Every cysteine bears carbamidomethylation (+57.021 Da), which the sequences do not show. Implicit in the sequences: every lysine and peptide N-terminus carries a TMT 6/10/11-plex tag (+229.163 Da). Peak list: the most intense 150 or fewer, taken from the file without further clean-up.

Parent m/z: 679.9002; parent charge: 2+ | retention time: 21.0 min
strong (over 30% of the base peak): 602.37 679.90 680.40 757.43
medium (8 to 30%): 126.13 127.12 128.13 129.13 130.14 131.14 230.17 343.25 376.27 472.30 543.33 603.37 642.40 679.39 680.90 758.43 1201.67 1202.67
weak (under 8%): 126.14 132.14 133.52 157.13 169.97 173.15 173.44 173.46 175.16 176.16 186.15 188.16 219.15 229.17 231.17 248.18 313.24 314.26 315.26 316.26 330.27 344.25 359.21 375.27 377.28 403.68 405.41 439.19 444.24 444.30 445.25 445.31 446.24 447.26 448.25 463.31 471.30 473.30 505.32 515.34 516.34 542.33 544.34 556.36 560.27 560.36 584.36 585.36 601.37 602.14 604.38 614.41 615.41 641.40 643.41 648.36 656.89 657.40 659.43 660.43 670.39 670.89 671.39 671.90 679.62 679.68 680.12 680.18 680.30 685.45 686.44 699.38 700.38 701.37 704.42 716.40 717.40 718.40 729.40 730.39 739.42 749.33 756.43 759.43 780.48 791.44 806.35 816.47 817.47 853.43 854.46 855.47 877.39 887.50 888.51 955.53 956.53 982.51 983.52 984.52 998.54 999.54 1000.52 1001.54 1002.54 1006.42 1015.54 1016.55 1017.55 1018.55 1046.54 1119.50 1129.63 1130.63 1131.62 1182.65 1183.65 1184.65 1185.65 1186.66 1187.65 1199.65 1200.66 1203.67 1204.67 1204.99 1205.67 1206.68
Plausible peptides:
* IEAVDPEK (very strong, 99%)
PTMs: only the fixed ones
Error: -0.0 ppm
Bond coverage: 7 of 7
Precursor neutral mass: 1357.786 Da
Peak assignments: 376.27: y1 | 505.32: y2 | 602.37: y3 | 717.40: y4 | 816.47: y5 | 887.50: y6 | 1016.55: y7 | 343.25: b1 | 472.30: b2 | 543.33: b3 | 642.40: b4 | 757.43: b5 | 983.52: b7 | 584.36: y3-H2O | 699.38: y4-H2O | 998.54: y7-H2O | 739.42: b5-H2O | 315.26: a1 | 444.30: a2 | 515.34: a3 | 614.41: a4 | 955.53: a7 | 670.89: p-H2O 2+ | 679.90: p 2+ | 230.17: intact tag | 126.13: tag reporter | 127.12: tag reporter | 128.13: tag reporter | 129.13: tag reporter | 130.14: tag reporter | 131.14: tag reporter | 132.14: tag reporter isotope | 231.17: intact tag isotope | 316.26: a1 isotope | 344.25: b1 isotope | 377.28: y1 isotope | 445.31: a2 isotope | 473.30: b2 isotope | 516.34: a3 isotope | 544.34: b3 isotope | 585.36: y3-H2O isotope | 603.37: y3 isotope | 604.38: y3 2nd isotope | 615.41: a4 isotope | 643.41: b4 isotope | 671.39: p-H2O 2+ isotope | 671.90: p-H2O 2+ 2nd isotope | 718.40: y4 isotope | 758.43: b5 isotope | 759.43: b5 2nd isotope | 817.47: y5 isotope | 888.51: y6 isotope | 956.53: a7 isotope | 984.52: b7 isotope | 999.54: y7-H2O isotope | 1017.55: y7 isotope | 1018.55: y7 2nd isotope

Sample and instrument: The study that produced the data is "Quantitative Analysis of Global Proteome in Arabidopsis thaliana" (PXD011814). The sample material stems from Arabidopsis thaliana. Experimental condition: material: seedling. The protease here was trypsin. Instrument: Q Exactive, HCD.